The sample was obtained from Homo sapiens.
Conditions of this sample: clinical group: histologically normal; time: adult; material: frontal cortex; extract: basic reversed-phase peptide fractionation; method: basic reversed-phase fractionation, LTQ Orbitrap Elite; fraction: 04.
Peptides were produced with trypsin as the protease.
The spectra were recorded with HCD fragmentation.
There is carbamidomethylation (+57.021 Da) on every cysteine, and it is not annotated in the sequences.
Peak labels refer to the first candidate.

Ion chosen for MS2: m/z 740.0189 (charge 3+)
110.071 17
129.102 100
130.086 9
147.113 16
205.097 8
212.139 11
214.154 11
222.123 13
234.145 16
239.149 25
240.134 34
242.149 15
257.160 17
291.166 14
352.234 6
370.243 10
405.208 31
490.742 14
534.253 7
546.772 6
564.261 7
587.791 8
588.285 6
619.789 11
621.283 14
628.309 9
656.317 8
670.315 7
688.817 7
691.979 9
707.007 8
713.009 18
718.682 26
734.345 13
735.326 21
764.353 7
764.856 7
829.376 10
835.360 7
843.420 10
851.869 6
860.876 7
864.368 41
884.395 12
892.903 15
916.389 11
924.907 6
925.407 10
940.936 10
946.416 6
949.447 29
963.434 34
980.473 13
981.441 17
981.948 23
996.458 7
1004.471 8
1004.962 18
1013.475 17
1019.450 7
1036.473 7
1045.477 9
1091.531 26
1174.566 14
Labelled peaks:
147.113: y1 +K
234.145: y2 +S
291.166: y3 +G
405.208: y4 +N
534.253: y5 +E
621.283: y6 +S
735.326: y7 +N
864.368: y8 +E
963.434: y9 +V
1091.531: y10 +K
619.789: y11(2+) +M[+15.9949]
860.876: y15(2+)
924.907: y16(2+) +Q
981.441: y17(2+) +I
1045.477: y18(2+) +Q
257.160: b2 +KQ
370.243: b3 +I
843.420: b7
980.473: b8 +H
490.742: b8(2+)
564.261: b9(2+) +M[+15.9949]
628.309: b10(2+) +K
1036.473: b18(2+)
129.102: y1-18
130.086: y1-17
946.416: y9-17
1174.566: y11-64
587.791: y11-64(2+)
851.869: y15-18(2+)
892.903: y16-64(2+)
916.389: y16-17(2+)
949.447: y17-64(2+)
1013.475: y18-64(2+)
239.149: b2-18
240.134: b2-17
352.234: b3-18
718.682: p-64(3+)
734.345: p-17(3+)
214.154: int. QI-28
242.149: int. QI
110.071: imm H
925.407: y16(2+) 13C
981.948: y17(2+) 13C
Candidate sequences:
- KQIQESEHM[+15.9949]KVENSENGSK	0.99
Modified residues: oxidation on M9; Theoretical neutral mass: 2217.0332 Da; Explained intensity: 80%; Bond coverage: 16 of 18; Residues whose order the peaks leave open: E5-E7